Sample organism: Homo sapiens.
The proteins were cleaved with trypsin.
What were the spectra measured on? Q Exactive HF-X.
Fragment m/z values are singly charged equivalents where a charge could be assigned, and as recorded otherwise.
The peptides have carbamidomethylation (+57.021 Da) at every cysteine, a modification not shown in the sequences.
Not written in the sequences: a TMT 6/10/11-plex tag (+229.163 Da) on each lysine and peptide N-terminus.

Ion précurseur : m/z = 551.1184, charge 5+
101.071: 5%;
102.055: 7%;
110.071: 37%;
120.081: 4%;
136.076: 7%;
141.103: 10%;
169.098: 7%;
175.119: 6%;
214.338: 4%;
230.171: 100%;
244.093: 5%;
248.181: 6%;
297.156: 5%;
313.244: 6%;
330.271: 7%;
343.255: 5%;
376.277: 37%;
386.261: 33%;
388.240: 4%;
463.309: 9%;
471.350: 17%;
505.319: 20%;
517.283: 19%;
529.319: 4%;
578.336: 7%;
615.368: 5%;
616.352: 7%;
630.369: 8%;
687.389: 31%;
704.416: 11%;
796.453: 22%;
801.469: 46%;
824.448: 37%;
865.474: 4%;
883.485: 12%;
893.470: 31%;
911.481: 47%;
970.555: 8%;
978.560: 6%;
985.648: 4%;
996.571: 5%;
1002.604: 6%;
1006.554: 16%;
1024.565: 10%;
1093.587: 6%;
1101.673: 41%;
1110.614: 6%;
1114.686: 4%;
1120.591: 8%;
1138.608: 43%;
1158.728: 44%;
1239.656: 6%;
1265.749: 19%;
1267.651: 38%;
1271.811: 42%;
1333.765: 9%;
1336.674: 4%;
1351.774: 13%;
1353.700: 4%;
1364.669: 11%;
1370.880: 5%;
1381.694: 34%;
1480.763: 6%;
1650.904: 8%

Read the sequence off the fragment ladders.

The precursor ion (m/z 551.1184, charge 5+) has a neutral mass of 2750.556 Da.

y series, C-terminal residue first, counted from water plus a proton (19.018):
y1 376.277: +357.259 = K(+229.16)
y2 505.319: +129.042 = E
y4 704.416: +199.097 = a gap consistent with A + Q
y5 801.469: +97.053 = P
y6 1158.728: +357.259 = K(+229.16)
y7 1271.811: +113.083 = L/I
y8 1370.880: +99.069 = V
Final y -> MH+: 1380.68 = a gap of unknown composition

Reading from the N-terminal end, the b series starts at a proton (1.007):
b2 388.240: +387.233 = a gap consistent with A + S, or G + T, after taking off the terminal +229.16
b3 517.283: +129.043 = E
b4 630.369: +113.086 = L/I
b5 687.389: +57.020 = G
b6 824.448: +137.059 = H
b7 911.481: +87.033 = S
b8 1024.565: +113.084 = L/I
b9 1138.608: +114.043 = N
b10 1267.651: +129.043 = E
b11 1381.694: +114.043 = N
b12 1480.763: +99.069 = V

From these steps alone: <gap 387.233>ELGHSLNENVLKP<gap 199.097>EK. Mass does not tell L from I, so L stands for either.

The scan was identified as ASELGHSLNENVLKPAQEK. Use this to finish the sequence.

(tmt)-AS weighs 387.232, for the gap of 387.233.
AQ weighs 199.096, for the gap of 199.097.
Total: 2750.554 Da calculated, 2750.556 Da from the precursor.

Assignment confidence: very high, 99%
Assigned peaks: Imm-Q = 101.071 | Imm-E = 102.055 | Imm-H = 110.071 | PA-CO internal = 141.103 | PA internal = 169.098 | tag ion = 230.171 | NE internal = 244.093 | PAQ internal = 297.156 | y1 = 376.277 | b2 = 388.240 | LK internal = 471.350 | y2 = 505.319 | b3 = 517.283 | y3-H2O = 615.368 | y3-NH3 = 616.352 | b4 = 630.369 | b5 = 687.389 | y4 = 704.416 | a6 = 796.453 | y5 = 801.469 | b6 = 824.448 | a7 = 883.485 | b7-H2O = 893.470 | b7 = 911.481 | a8 = 996.571 | b8-H2O = 1006.554 | b8 = 1024.565 | a9 = 1110.614 | b9-H2O = 1120.591 | b9 = 1138.608 | y6 = 1158.728 | a10 = 1239.656 | b10 = 1267.651 | y7 = 1271.811 | a11 = 1353.700 | b11-NH3 = 1364.669 | y8 = 1370.880 | b11 = 1381.694 | b12 = 1480.763